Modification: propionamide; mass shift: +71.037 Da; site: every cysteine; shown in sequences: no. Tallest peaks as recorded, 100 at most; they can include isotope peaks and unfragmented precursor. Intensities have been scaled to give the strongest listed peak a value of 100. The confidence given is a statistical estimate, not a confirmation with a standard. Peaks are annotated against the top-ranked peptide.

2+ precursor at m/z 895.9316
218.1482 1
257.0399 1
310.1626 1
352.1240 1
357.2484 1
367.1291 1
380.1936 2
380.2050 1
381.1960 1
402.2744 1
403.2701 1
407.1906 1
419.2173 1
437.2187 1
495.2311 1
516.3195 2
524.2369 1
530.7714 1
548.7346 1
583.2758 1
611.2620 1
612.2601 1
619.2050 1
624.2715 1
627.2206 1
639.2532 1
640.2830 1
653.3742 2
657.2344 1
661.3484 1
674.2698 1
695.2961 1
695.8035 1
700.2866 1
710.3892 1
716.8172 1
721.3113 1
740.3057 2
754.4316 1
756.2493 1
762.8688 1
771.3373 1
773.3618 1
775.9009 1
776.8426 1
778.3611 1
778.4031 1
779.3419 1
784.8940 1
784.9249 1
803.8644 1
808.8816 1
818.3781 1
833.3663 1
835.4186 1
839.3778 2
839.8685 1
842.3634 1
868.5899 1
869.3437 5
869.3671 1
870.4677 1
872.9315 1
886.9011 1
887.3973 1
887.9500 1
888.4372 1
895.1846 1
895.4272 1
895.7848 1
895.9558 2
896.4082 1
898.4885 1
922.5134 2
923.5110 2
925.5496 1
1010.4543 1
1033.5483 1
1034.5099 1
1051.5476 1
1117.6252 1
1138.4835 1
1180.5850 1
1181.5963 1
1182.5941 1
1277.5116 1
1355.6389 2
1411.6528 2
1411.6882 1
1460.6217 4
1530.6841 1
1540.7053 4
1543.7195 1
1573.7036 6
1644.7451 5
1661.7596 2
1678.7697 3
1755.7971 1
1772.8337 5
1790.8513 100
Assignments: 218.15 [y2], 380.19 [b3], 402.27 [y4], 437.22 [b4], 516.32 [y5], 611.26 [b5], 653.37 [y6], 695.30 [b12^2], 695.80 [b12^2 M+1], 740.31 [b6], 754.43 [y7], 778.36 [b14-H2O^2], 839.38 [y15^2], 869.34 [b7], 922.51 [y9], 1033.55 [y10-H2O], 1051.55 [y10], 1138.48 [b10], 1180.59 [y11], 1411.65 [y13], 1460.62 [b13], 1540.71 [y14], 1573.70 [b14], 1644.75 [b15], 1790.85 [prec]
Peptide candidates:
1. IHEGCEEPATHNALAK (almost certain)
Calculated mass: 1789.8417 Da; Mass error: +3.9 ppm; Explained intensity: 76%; Backbone bonds with an ion: 14 of 15; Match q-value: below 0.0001; Protein: Clathrin heavy chain 1 (CLTC, Q00610); Organism: Homo sapiens; Precursor neutral mass: 1789.849 Da

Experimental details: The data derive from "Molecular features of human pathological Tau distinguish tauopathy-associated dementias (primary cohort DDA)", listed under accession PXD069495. Species: Homo sapiens. Conditions of this sample: material: cerebral cortex; clinical group: Alzheimer disease; extract: sarkosyl-insoluble fraction. Proteins were cut into peptides with trypsin. Acquisition was done on timsTOF Pro.